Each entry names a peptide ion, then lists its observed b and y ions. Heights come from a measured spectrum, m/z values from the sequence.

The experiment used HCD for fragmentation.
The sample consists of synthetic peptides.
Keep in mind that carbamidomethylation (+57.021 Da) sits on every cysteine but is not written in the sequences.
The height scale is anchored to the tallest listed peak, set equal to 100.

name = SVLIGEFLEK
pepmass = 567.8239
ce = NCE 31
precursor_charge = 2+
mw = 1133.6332
# mz	RA [%]	Annotation
147.113	5.0	y1
187.108	59.0	b2
276.155	8.0	y2
300.192	34.0	b3
389.239	10.0	y3
536.308	12.0	y4
665.350	5.0	y5
722.372	100.0	y6
835.456	59.0	y7
948.540	59.0	y8

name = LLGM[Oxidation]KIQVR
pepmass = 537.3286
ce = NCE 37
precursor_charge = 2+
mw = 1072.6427
# mz	RA [%]	Annotation
175.119	48.9	y1
227.175	28.9	b2
274.187	15.6	y2
284.197	26.7	b3
322.216	24.4	y5²⁺
395.734	20.0	y6²⁺
402.246	53.3	y3
424.245	44.4	y7²⁺
480.787	31.1	y8²⁺
515.330	100.0	y4
643.425	77.8	y5
790.460	8.9	y6
847.482	55.6	y7
960.566	6.7	y8

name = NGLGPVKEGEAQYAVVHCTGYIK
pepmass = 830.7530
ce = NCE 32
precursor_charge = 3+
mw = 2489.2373
# mz	RA [%]	Annotation
147.113	46.0	y1
172.072	51.0	b2
260.197	28.0	y2
285.156	54.0	b3
342.177	12.0	b4
439.713	33.0	y7²⁺
480.282	16.0	y4
489.247	12.0	y8²⁺
526.772	9.0	b11²⁺
538.781	11.0	y9²⁺
574.300	11.0	y10²⁺
581.329	19.0	y5
590.801	26.0	b12²⁺
655.832	8.0	y11²⁺
666.393	4.0	b7
672.333	20.0	b13²⁺
707.852	13.0	b14²⁺
741.360	47.0	y6
755.380	5.0	y13²⁺
795.436	6.0	b8
875.450	5.0	b17²⁺
878.419	100.0	y7
912.933	8.0	y16²⁺
976.980	20.0	y17²⁺
977.487	88.0	y8
981.500	13.0	b10
1034.500	16.0	b20²⁺
1052.537	27.0	b11
1075.041	10.0	y19²⁺
1076.556	45.0	y9
1103.552	21.0	y20²⁺
1116.031	17.0	b21²⁺
1147.593	38.0	y10
1172.573	7.0	b22²⁺
1180.596	29.0	b12
1310.656	28.0	y11
1343.659	5.0	b13
1414.696	7.0	b14
1695.816	6.0	y15

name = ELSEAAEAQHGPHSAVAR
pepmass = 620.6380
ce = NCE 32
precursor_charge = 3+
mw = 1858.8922
# mz	RA [%]	Annotation
175.119	12.0	y1
243.134	19.0	b2
246.156	7.0	y2
330.166	5.0	b3
345.224	3.0	y3
397.717	5.0	y8²⁺
416.262	4.0	y4
466.246	33.0	y9²⁺
503.294	12.0	y5
530.276	4.0	y10²⁺
565.794	37.0	y11²⁺
630.316	41.0	y12²⁺
640.353	3.0	y6
665.834	89.0	y13²⁺
701.353	88.0	y14²⁺
737.405	23.0	y7
765.874	28.0	y15²⁺
794.427	52.0	y8
809.390	100.0	y16²⁺
865.932	4.0	y17²⁺
931.486	27.0	y9
1059.544	7.0	y10
1130.581	5.0	y11
1259.624	2.0	y12
1444.645	2.0	b14

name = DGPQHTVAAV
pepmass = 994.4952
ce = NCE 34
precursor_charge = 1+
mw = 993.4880
# mz	RA [%]	Annotation
189.123	2.0	y2
260.160	1.0	y3
270.108	5.0	b3
398.167	15.0	b4
535.226	76.0	b5
597.336	26.0	y6
636.274	100.0	b6
735.342	53.0	b7
806.379	58.0	b8
822.447	4.0	y8
877.416	31.0	b9
879.468	13.0	y9

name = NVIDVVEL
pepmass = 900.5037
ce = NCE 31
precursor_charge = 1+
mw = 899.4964
# mz	RA [%]	Annotation
214.119	83.0	b2
261.145	4.0	y2
327.203	32.0	b3
360.213	3.0	y3
442.230	100.0	b4
541.298	52.0	b5
640.366	14.0	b6
769.409	3.0	b7

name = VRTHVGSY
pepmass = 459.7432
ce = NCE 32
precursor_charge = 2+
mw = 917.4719
# mz	RA [%]	Annotation
182.081	43.0	y1
247.645	23.0	b4²⁺
256.177	4.0	b2
269.113	23.0	y2
297.180	13.0	b5²⁺
325.690	31.0	b6²⁺
326.135	5.0	y3
357.224	3.0	b3
369.206	21.0	b7²⁺
425.203	3.0	y4
494.283	100.0	b4
562.262	2.0	y5
593.352	27.0	b5
650.373	15.0	b6
663.310	2.0	y6
737.405	8.0	b7

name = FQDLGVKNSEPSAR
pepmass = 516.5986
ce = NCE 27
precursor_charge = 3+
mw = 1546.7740
# mz	RA [%]	Annotation
175.119	3.0	y1
215.624	9.0	y4²⁺
276.134	24.0	b2
333.188	2.0	y3
391.161	12.0	b3
430.241	45.0	y4
444.730	11.0	y8²⁺
494.265	3.0	y9²⁺
495.256	2.0	b9²⁺
504.245	2.0	b4
522.775	21.0	y10²⁺
559.283	4.0	y5
559.777	2.0	b10²⁺
579.317	23.0	y11²⁺
636.831	100.0	y12²⁺
646.315	8.0	y6
660.335	3.0	b6
700.860	16.0	y13²⁺
760.358	12.0	y7
888.453	5.0	y8

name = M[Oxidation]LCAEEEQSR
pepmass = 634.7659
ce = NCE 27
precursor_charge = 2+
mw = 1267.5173
# mz	RA [%]	Annotation
175.119	3.0	y1
261.127	37.0	b2
262.151	7.0	y2
390.210	9.0	y3
421.157	31.0	b3
492.194	6.0	b4
504.706	14.0	y8²⁺
519.252	14.0	y4
561.248	3.0	y9²⁺
621.237	5.0	b5
648.295	28.0	y5
750.280	2.0	b6
777.337	32.0	y6
848.374	56.0	y7
879.322	2.0	b7
1007.381	1.0	b8
1008.405	100.0	y8
1121.489	10.0	y9